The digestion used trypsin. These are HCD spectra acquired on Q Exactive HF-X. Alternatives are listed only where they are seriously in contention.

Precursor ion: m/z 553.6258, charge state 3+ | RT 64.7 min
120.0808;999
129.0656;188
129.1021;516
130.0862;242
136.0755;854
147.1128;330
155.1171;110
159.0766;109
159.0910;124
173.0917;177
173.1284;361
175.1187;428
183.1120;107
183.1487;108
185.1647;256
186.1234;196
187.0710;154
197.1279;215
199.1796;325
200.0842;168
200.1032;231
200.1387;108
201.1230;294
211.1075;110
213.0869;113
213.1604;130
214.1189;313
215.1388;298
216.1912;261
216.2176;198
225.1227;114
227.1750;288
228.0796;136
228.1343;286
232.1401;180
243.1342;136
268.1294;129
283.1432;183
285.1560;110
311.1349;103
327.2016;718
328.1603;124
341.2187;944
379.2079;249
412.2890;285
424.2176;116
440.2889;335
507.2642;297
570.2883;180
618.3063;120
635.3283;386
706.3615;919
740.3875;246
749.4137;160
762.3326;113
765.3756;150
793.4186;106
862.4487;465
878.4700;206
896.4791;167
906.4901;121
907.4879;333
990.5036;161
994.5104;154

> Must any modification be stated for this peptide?
Negative.

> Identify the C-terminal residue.
Residue: arginine (R).

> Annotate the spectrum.
| m/z | ion |
|---|---|
| 175.12 | y1 |
| 232.14 | y2 |
| 379.21 | y3 |
| 507.26 | y4 |
| 635.33 | y5 |
| 706.36 | y6 |
| 862.45 | y8 |
| 990.50 | y9 |
| 243.13 | b2 |
| 570.29 | b5 |
| 618.31 | y5-NH3 |
| 225.12 | b2-H2O |
| 424.22 | b4-H2O |
| 215.14 | a2 |
| 228.13 | internal GVA |
| 285.16 | internal VQG |
| 328.16 | internal AQQ |
| 120.08 | imm F |

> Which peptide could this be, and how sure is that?
- ELAQQVQGVAQQFGR [99%]

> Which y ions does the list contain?
y1, y2, y3, y4, y5, y6, y8 and y9.

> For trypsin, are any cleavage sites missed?
No site was missed.

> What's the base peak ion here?
The signal at m/z 120.0808 corresponds to imm F, namely the immonium ion of phenylalanine.

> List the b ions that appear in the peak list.
b2 and b5.